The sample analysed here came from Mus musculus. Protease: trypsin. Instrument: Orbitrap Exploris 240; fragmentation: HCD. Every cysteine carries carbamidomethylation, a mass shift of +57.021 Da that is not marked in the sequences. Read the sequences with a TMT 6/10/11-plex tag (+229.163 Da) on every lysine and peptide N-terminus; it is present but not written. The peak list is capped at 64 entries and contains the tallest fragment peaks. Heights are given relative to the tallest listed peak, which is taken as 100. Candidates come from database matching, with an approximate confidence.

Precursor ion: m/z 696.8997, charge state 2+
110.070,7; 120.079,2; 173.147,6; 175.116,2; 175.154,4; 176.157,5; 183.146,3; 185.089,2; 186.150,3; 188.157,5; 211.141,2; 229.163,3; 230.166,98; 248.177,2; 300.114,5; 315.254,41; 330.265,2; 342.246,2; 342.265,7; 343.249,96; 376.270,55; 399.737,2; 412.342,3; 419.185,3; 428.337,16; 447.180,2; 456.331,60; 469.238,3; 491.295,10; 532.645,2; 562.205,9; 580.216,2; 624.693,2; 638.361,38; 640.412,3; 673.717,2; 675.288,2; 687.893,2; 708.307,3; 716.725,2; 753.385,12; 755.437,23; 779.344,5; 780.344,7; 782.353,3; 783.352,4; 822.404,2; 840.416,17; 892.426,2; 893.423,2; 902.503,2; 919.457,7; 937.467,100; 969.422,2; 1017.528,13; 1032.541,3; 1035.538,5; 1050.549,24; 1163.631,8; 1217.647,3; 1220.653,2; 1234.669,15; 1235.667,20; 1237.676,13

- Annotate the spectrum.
  376.27: y1 +K
491.30: y2 +D
638.36: y3 +F
753.39: y4 +D
840.42: y5 +S
937.47: y6 +P
469.24: y6++
1050.55: y7 +L
343.25: b1 +L
456.33: b2 +L
640.41: b4 +PS
755.44: b5 +D
902.50: b6 +F
1017.53: b7 +D
822.40: y5-H2O
919.46: y6-H2O
1032.54: y7-H2O
315.25: a1
428.34: a2
687.89: precursor-H2O++
183.15: int(LP-CO)
185.09: int(PS)
211.14: int(LP)
300.11: int(PSD)
447.18: int(PSDF)
562.21: int(PSDFD)
120.08: imm. F
230.17: whole tag

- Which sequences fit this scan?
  {"LLPSDFDK": 0.99}